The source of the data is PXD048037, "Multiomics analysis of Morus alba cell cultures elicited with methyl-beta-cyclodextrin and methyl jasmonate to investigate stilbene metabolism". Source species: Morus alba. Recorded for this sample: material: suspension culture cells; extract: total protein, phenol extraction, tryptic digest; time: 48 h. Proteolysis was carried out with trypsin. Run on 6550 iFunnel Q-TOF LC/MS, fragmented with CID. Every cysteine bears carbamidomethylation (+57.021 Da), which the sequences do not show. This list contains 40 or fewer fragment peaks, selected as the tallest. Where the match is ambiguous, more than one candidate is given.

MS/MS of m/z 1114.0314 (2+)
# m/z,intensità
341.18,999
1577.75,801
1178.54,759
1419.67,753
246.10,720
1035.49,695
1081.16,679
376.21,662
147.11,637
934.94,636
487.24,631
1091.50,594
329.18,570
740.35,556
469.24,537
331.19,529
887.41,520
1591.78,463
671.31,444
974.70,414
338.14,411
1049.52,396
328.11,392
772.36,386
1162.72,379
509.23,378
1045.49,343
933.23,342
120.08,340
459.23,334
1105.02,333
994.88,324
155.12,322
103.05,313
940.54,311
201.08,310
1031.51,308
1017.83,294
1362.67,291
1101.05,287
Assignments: 147.11 -> y1; 740.35 -> y6; 887.41 -> y7; 1091.50 -> y9; 1178.54 -> y10; 1362.67 -> y12; 1419.67 -> y13; 1577.75 -> y15; 934.94 -> y17++; 487.24 -> b5; 1049.52 -> b11; 341.18 -> b4-H2O; 469.24 -> b5-H2O; 1031.51 -> b11-H2O; 1105.02 -> precursor-H2O++; 120.08 -> F immonium
Top hit: SASIQYGTGAISGFFSEDYVK (99%)
Chemical formula: C101H147N23O34
Theoretical neutral mass: 2226.0481 Da
Error: +0.1 ppm